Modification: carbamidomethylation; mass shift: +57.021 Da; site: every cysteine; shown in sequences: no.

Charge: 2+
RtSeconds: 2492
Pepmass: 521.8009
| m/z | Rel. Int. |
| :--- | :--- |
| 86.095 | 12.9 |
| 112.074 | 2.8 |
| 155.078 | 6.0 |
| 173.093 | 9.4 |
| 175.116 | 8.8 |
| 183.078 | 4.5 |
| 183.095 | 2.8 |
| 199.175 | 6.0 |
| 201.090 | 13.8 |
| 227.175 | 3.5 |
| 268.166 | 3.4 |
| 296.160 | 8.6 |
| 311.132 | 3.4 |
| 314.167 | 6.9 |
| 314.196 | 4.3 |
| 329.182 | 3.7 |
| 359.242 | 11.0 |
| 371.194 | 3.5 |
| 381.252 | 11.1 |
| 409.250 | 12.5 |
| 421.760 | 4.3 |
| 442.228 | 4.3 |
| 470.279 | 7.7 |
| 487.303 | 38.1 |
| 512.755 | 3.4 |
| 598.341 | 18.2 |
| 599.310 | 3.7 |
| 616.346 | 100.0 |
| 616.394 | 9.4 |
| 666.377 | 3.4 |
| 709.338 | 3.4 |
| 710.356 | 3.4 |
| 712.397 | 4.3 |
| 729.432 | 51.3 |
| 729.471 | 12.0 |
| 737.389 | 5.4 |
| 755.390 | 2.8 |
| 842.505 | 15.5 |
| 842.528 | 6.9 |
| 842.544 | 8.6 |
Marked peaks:
mz,ion
175.116,y(1)
359.242,y(3)
487.303,y(4)
616.346,y(5)
729.432,y(6)
842.505,y(7)
421.760,y(7)^2+
201.090,b(2)
314.167,b(3)
755.390,b(7)
470.279,y(4)-17
598.341,y(5)-18
599.310,y(5)-17
712.397,y(6)-17
183.078,b(2)-18
296.160,b(3)-18
409.250,b(4)-18
737.389,b(7)-18
173.093,a(2)
227.175,internal-LI
371.194,internal-IEQ
86.095,L/I immonium
Best match: EALIEQAIR (confident, 99%)
Modified residues: none
Theoretical neutral mass: 1041.5819 Da
Precursor mass error: +5.2 ppm
Matched intensity: 78%
Backbone bonds with an ion: 7 of 8
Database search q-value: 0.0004
Protein match: Putative peptidyl-prolyl cis-trans isomerase jhp_0161 (jhp_0161, Q9ZMQ7)
Precursor neutral mass: 1041.587 Da
Residues the ladder does not order: E1-A2

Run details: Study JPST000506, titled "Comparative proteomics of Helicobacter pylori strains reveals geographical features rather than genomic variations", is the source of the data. Recorded for this sample: organism: Helicobacter pylori. The proteins underwent trypsin digestion.